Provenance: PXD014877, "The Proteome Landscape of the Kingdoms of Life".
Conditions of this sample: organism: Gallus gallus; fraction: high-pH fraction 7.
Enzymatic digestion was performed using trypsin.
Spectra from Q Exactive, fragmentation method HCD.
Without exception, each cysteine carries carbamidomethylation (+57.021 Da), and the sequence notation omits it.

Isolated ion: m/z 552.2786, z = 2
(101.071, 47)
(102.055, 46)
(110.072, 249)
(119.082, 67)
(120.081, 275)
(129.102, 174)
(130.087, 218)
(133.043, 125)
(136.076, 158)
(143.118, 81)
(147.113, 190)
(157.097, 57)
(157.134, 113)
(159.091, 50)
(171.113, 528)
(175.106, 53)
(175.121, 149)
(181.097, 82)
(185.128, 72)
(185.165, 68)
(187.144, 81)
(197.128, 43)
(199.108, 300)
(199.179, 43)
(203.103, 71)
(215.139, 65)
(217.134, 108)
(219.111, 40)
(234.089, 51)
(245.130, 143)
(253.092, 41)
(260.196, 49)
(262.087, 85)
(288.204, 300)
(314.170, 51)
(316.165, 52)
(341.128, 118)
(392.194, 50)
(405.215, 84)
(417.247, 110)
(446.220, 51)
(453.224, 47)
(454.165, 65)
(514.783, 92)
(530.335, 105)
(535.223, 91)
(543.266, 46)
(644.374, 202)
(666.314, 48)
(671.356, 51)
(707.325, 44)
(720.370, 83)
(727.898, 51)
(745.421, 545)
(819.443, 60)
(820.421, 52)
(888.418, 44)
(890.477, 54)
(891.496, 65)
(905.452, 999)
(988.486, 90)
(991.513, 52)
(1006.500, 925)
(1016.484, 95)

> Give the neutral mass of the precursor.
That works out to 1102.543 Da: (m/z − 1.00728) × 2.

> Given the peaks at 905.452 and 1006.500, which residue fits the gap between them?
The separation is 101.048, consistent with threonine (T) at residue mass 101.048.

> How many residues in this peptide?
The peptide is 9 residues long.

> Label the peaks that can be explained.
175.121 (y1 +R), 288.204 (y2 +L), 417.247 (y3 +E), 530.335 (y4 +L), 644.374 (y5 +N), 745.421 (y6 +T), 905.452 (y7 +C), 1006.500 (y8 +T), 199.108 (b2 +PT), 888.418 (y7-NH3), 988.486 (y8-H2O), 181.097 (b2-H2O), 341.128 (b3-H2O), 171.113 (a2), 234.089 (internal TC-CO), 262.087 (internal TC), 102.055 (Imm-E), 133.043 (Imm-C(cam))

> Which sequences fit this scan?
PTCTNLELR - 99%

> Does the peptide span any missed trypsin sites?
No site was missed.